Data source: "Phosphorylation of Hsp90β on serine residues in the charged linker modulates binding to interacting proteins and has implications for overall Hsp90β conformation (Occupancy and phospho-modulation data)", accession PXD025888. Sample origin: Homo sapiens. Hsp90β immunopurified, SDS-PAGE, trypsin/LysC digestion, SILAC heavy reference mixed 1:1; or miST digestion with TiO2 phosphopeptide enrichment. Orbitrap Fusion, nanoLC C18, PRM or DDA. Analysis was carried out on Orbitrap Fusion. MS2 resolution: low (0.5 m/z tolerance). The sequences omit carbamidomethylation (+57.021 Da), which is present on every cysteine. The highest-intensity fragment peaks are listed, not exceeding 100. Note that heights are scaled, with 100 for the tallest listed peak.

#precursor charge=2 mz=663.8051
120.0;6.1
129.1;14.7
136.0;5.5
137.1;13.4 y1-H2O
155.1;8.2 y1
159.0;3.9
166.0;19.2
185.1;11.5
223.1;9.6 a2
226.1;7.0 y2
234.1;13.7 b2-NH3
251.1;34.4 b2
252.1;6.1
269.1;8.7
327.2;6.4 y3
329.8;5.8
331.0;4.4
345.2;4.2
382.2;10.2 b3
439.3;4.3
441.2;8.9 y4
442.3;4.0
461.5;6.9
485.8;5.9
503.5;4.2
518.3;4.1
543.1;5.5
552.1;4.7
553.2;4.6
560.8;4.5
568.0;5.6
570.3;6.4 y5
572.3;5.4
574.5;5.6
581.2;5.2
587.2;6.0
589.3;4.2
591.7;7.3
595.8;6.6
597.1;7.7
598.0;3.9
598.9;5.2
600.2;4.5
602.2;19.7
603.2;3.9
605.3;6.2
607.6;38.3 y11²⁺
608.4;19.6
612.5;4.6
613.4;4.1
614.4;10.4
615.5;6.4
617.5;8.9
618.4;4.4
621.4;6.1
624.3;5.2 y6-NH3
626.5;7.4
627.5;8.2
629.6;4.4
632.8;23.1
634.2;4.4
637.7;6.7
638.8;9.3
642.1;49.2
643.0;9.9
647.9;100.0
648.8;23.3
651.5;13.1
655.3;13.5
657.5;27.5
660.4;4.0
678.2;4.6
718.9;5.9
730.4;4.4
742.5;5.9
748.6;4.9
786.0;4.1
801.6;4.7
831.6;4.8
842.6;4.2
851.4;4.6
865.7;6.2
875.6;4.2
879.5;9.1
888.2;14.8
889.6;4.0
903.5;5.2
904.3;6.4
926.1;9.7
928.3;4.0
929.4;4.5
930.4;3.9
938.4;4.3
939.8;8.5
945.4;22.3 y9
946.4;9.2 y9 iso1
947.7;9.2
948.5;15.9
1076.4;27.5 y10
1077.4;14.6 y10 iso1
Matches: {"IHMGSCAENTAK[+8.0142]": "99%"}
Elemental formula: C46[13C]6H87N15[15N]2O19S2
Monoisotopic mass: 1325.5948 Da
Explained intensity: 24%
Protein: Acetyl-CoA acetyltransferase, mitochondrial (ACAT1, P24752)
Protein positions: 191-202
Protein's organism: Homo sapiens